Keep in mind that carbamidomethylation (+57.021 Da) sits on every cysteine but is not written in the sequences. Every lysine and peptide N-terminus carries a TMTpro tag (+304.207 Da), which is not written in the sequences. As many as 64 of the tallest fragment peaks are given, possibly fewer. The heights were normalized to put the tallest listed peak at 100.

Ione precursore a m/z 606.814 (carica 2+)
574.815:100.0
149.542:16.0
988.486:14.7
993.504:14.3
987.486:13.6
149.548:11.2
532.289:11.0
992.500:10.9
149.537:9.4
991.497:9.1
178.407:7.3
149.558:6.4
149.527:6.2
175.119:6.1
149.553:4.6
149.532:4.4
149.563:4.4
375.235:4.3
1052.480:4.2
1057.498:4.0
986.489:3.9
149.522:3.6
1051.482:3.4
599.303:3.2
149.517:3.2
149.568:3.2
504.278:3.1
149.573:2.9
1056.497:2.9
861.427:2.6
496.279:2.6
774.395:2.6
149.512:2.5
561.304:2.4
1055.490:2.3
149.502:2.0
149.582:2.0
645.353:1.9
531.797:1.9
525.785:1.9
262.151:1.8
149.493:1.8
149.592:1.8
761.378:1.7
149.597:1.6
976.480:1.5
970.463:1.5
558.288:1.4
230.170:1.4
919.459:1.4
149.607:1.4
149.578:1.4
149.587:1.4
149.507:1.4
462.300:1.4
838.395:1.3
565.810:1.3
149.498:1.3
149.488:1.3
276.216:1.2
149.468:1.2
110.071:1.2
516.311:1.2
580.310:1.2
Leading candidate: M(+15.99)QEESLR
Est. probability: 90%
PTMs: oxidation on M1; Theoretical neutral mass: 1211.6141 Da; Explained intensity: 36%; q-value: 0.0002; Precursor neutral mass: 1211.613 Da; Residues the ladder does not order: S5-L6
Annotation:
  574.82 prec-64(2+)
  175.12 y1
  375.24 y3
  504.28 y4
  861.43 b5-64
  774.40 b4-64
  645.35 b3-64
  761.38 y6
  838.40 b4
  516.31 b2-64
  580.31 b2

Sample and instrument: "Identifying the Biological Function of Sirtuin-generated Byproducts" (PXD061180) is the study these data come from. The material is from Homo sapiens. Experimental condition: strain: HCT116; material: cell lysate; extract: soluble fraction after 48-58 °C heat gradient; multiplexed treatments: water control, O-acetyl-ADP-ribose, ADP-ribose, nicotinamide, NAD, AMP (1 mM each). Protease used: trypsin. The instrument was Orbitrap Fusion Lumos, and the fragmentation method was HCD.